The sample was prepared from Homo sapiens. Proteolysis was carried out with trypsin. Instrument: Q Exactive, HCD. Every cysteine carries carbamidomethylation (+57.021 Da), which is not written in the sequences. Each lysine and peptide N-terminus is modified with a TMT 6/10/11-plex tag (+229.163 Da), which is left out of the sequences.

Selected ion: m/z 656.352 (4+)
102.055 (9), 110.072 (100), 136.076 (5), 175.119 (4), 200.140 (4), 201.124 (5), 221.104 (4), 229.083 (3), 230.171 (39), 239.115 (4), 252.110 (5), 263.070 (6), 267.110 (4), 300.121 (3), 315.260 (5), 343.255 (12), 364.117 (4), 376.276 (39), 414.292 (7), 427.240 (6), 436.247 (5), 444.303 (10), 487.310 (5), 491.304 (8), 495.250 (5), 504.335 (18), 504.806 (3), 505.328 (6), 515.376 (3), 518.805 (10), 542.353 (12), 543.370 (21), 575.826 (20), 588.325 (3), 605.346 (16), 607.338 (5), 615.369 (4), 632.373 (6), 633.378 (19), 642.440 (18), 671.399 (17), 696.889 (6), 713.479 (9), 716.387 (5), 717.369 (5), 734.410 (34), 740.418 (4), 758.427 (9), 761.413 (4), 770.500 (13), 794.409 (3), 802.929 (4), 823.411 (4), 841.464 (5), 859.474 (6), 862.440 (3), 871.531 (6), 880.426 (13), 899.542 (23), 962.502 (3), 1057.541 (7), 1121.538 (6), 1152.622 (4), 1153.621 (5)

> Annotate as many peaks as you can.
* 376.276 = y(1) +K
* 504.335 = y(2) +Q
* 633.378 = y(3) +E
* 436.247 = y(5)^2 +HT
* 343.255 = b(1) +I
* 444.303 = b(2) +T
* 543.370 = b(3) +V
* 642.440 = b(4) +V
* 713.479 = b(5) +A
* 770.500 = b(6) +G
* 899.542 = b(7) +E
* 518.805 = b(8)^2 +H
* 575.826 = b(9)^2 +N
* 632.373 = b(10)^2 +I
* 696.889 = b(11)^2 +E
* 761.413 = b(12)^2 +E
* 487.310 = y(2)-NH3
* 615.369 = y(3)-H2O
* 427.240 = y(5)-H2O^2
* 802.929 = b(13)-H2O^2
* 315.260 = a(1)
* 515.376 = a(3)
* 201.124 = TV internal
* 221.104 = HT-H2O internal
* 239.115 = HT internal
* 252.110 = HN internal
* 267.110 = EH internal
* 102.055 = imm. E
* 110.072 = imm. H
* 230.171 = tag ion

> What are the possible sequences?
ITVVAGEHNIEETEHTEQK (confident, 99%)
Probably co-isolated: LAQESTM(ox)DIENDK (3+), giving b(2) 414.292, y(2) 491.304, b(3) 542.353, y(3) 605.346, b(4) 671.399, b(5) 758.427, b(6) 859.474, y(6) 962.502, b(8) 1121.538